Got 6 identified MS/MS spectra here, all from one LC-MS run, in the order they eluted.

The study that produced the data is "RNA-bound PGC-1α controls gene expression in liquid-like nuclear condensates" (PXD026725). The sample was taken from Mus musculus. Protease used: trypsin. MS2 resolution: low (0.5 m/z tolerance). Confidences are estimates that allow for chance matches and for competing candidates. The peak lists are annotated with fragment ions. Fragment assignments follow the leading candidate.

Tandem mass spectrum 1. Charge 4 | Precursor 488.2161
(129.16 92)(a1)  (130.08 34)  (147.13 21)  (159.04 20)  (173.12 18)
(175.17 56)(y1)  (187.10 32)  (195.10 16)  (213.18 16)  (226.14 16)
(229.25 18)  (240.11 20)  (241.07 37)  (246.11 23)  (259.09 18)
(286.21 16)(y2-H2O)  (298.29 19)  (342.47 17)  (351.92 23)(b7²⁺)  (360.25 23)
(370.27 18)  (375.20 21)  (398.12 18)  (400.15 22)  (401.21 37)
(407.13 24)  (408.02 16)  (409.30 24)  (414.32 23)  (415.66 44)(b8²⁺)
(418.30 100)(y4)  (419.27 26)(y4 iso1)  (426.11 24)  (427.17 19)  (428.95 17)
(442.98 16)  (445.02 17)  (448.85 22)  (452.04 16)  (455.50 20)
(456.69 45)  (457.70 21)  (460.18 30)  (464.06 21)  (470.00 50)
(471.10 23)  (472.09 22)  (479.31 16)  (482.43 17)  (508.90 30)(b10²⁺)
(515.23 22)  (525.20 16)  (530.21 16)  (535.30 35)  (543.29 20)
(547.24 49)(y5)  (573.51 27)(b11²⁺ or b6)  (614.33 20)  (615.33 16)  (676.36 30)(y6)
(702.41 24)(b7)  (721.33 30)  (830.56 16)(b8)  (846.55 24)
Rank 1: RKGSGSEQEGEEEEGGER
How sure: firm
Mods: none
Monoisotopic mass: 1948.8359 Da
Cleavages seen: 7 of 17
Organism: Mus musculus

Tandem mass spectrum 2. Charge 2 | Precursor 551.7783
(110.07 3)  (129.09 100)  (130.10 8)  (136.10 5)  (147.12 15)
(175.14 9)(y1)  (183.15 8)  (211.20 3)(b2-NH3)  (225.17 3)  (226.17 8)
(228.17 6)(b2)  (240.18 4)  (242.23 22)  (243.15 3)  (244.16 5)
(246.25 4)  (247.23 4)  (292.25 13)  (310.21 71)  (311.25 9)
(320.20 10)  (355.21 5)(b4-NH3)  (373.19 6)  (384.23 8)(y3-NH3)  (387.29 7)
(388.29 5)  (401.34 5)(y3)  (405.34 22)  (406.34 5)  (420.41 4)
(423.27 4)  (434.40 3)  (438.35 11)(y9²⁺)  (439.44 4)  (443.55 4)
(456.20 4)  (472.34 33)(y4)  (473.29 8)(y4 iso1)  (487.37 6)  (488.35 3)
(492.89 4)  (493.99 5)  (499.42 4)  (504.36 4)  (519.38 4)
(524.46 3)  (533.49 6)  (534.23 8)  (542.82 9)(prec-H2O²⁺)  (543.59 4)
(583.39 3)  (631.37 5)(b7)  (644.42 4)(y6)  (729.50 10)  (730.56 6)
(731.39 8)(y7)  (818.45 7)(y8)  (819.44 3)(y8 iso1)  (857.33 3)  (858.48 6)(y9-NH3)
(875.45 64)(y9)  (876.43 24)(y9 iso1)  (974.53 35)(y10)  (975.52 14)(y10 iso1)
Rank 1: KVGSSGDAPER
How sure: firm
Mods: none
Monoisotopic mass: 1101.5415 Da
Cleavages seen: 8 of 10

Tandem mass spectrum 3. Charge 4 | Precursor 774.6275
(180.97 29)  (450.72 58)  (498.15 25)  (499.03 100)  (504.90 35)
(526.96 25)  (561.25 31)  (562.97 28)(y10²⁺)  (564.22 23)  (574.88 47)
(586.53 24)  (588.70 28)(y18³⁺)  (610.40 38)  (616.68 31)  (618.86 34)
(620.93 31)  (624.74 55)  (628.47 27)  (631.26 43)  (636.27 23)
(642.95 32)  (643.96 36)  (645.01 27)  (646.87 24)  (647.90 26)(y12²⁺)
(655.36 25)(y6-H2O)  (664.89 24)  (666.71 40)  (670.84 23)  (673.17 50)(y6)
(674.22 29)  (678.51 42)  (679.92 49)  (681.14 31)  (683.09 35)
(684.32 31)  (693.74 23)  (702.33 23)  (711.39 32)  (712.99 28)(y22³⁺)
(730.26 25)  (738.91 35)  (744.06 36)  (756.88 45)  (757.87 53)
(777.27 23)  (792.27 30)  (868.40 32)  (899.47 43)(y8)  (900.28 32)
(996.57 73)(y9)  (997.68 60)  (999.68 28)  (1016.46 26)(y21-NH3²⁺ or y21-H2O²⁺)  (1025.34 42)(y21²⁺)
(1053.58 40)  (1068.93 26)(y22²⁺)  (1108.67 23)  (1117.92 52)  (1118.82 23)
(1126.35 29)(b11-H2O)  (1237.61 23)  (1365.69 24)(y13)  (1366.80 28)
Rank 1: SQSSDTEQPSPTSGGGKVAAVQPPEEGPSRK
How sure: good
Mods: none
Monoisotopic mass: 3094.4803 Da
Cleavages seen: 9 of 30
Organism: Mus musculus

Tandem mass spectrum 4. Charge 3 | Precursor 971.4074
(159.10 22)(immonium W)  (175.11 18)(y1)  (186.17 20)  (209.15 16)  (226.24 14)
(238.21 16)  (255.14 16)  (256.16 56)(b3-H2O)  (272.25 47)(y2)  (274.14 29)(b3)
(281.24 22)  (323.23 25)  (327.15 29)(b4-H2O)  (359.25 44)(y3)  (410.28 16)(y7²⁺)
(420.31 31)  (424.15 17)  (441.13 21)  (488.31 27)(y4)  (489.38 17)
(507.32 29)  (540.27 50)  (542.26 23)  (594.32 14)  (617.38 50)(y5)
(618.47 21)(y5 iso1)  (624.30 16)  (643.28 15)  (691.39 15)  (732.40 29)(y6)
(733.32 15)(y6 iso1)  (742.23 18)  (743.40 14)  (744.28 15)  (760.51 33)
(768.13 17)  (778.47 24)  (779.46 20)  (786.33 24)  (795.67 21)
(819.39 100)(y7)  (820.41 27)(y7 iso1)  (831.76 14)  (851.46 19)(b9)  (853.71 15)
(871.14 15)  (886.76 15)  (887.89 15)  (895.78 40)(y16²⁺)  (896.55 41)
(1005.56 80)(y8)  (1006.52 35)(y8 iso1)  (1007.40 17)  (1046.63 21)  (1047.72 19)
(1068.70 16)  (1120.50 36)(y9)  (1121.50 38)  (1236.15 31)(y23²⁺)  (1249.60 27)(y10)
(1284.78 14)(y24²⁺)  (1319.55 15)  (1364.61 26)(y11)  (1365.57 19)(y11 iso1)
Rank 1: DGTAPPPQSPSSPGSGQDEDWSDEESPR
How sure: firm
Mods: none
Monoisotopic mass: 2911.2016 Da
Cleavages seen: 16 of 27
Organism: Mus musculus

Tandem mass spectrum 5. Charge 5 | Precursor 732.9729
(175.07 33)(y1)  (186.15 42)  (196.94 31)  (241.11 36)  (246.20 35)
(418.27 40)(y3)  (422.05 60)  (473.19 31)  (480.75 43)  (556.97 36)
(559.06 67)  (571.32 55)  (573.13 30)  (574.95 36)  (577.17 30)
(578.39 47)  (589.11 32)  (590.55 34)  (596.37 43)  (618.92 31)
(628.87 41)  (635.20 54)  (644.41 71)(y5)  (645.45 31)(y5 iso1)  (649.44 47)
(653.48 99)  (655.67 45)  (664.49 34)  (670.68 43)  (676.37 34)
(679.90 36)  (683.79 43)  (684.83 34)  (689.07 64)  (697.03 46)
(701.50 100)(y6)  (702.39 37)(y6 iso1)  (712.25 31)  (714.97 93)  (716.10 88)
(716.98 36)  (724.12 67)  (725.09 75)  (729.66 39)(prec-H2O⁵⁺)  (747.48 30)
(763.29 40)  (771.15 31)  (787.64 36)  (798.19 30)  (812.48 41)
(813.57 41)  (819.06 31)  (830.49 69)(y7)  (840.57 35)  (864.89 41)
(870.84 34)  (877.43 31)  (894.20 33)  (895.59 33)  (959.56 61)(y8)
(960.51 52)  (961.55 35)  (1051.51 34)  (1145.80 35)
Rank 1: VGKTSVGSRPQAEVAGVKGPGPISQEGQEEGPEGWR
How sure: good
Mods: none
Monoisotopic mass: 3659.8292 Da
Cleavages seen: 6 of 35
Organism: Mus musculus

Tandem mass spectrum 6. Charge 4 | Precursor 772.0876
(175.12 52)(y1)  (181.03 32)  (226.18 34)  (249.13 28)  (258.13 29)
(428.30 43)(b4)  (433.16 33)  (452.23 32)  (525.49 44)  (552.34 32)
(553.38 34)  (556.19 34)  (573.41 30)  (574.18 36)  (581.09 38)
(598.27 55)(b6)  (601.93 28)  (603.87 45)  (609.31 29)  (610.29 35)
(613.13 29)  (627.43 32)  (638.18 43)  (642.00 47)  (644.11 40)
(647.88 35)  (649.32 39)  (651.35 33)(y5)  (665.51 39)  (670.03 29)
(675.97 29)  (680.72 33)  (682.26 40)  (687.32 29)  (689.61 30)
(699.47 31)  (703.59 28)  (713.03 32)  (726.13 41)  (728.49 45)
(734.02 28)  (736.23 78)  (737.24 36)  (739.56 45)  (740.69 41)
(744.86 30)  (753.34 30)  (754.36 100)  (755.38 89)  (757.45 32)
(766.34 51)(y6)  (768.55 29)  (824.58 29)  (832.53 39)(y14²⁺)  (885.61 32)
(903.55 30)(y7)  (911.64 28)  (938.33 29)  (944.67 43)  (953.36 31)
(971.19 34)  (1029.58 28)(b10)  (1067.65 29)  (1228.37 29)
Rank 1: GLKEGINPGYDDYADSDEDQHDAYLER
How sure: firm
Mods: none
Monoisotopic mass: 3084.3221 Da
Cleavages seen: 8 of 26
Organism: Mus musculus